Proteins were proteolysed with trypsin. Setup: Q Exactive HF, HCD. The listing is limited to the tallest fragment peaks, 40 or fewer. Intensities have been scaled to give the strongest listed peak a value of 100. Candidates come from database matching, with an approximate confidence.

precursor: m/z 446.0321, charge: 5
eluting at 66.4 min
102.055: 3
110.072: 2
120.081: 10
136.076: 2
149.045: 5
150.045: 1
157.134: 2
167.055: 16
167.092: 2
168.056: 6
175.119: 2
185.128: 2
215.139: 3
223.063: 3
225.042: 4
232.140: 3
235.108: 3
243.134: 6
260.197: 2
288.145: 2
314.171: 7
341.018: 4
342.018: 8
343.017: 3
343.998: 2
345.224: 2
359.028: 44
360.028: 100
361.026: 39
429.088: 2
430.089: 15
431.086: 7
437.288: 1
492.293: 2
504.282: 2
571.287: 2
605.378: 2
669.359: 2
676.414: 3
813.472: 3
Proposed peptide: IEALAEDFSDKH(cam)HALFLGR 35%; none of these 65%
Peaks accounted for: imm(E) at 102.055; imm(H) at 110.072; imm(F) at 120.081; y1 at 175.119; a2 at 215.139; y2 at 232.140; b2 at 243.134; b3 at 314.171; y3 at 345.224; y4 at 492.293; y8^2 at 504.282; y5 at 605.378; y11^2 at 669.359; y6 at 676.414; y7 at 813.472